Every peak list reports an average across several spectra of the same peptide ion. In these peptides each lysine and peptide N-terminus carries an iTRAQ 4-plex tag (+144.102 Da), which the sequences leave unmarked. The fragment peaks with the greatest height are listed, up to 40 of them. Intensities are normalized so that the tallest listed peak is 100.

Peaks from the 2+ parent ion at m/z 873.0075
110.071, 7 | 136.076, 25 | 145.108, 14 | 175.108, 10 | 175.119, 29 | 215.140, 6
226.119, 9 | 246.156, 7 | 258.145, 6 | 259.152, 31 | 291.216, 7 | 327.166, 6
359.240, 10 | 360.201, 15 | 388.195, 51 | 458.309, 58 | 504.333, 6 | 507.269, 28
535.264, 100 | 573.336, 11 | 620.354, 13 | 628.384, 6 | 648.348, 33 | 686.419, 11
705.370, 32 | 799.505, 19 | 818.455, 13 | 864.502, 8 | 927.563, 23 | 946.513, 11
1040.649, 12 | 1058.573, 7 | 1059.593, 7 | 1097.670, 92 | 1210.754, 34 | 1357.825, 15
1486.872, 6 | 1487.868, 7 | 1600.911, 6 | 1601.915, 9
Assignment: NEFIGLQLLDVLAR
Posterior probability: 99%
Matched intensity: 87%; Bonds covered: 13 of 13; Stretches of unproven order: none
Fragment ions:
145.108	intact tag
175.119	y_1
246.156	y_2
259.152	b_1
359.240	y_3
360.201	a_2
388.195	b_2
458.309	y_4
507.269	a_3
535.264	b_3
573.336	y_5
620.354	a_4
648.348	b_4
686.419	y_6
705.370	b_5
799.505	y_7
818.455	b_6
864.502	precursor-NH3++
927.563	y_8
946.513	b_7
1040.649	y_9
1059.593	b_8
1097.670	y_10
1210.754	y_11
1357.825	y_12
1486.872	y_13
1487.868	y_13 M+1

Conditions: The sample was taken from Plasmodium falciparum. Fragmentation by HCD.